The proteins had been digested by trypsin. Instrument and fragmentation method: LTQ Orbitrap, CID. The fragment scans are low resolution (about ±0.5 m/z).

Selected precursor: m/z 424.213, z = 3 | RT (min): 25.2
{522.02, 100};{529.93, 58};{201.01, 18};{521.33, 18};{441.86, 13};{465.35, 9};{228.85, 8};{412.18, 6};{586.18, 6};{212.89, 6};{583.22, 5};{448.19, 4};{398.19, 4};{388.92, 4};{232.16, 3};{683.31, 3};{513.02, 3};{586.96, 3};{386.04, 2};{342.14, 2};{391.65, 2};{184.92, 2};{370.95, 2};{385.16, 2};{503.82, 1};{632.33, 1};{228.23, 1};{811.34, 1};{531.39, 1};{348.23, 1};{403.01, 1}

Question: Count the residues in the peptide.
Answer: Its length is 11 residues.

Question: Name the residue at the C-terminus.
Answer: Arginine, symbol R.

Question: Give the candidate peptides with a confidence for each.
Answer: DIC[Carbamidomethyl]IHAITDGR
Probability: 99%

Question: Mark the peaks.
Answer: 232.16 y2 | 448.19 y4 | 632.33 y6 | 441.86 y8++ | 522.02 y9++ | 386.04 y10+++ | 228.85 b2 | 388.92 b3 | 412.18 b7++ | 201.01 a2

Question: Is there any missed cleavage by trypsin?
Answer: None.

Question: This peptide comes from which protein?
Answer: 2,3-bisphosphoglycerate-independent phosphoglycerate mutase (gpmI, B2UMU5), residues 148 to 158.

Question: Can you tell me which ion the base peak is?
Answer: m/z 522.02 represents y9++, namely the last 9 residues (CIHAITDGR), charge 2+.

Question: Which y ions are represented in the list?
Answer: y2, y4, y6, y8, y9 and y10.